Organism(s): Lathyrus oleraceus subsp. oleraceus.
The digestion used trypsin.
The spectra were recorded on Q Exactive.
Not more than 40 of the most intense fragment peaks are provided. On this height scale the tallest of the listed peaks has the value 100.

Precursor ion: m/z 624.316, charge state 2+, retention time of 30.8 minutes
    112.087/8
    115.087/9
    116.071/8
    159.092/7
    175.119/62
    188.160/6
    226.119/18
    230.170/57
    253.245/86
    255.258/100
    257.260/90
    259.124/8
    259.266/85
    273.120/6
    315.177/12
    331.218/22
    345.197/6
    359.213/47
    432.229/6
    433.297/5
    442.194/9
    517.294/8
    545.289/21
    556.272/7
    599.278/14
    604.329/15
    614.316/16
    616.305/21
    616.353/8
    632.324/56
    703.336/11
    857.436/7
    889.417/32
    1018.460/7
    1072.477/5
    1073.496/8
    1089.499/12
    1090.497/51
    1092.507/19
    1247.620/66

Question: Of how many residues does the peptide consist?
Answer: 8 amino acid residues.

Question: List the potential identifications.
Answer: [TMT6plex]-EWSPQTDR
ID confidence: very strong
Next best: none

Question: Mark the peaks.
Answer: {"175.119": "y(1)", "616.305": "y(5)", "703.336": "y(6)", "889.417": "y(7)", "359.213": "b(1)", "545.289": "b(2)", "632.324": "b(3)", "857.436": "b(5)", "273.120": "y(2)-NH3", "599.278": "y(5)-NH3", "614.316": "b(3)-H2O", "331.218": "a(1)", "517.294": "a(2)", "604.329": "a(3)", "1247.620": "parent", "442.194": "internal-PQTD", "112.087": "Imm-R-NH3", "159.092": "Imm-W", "230.170": "intact tag"}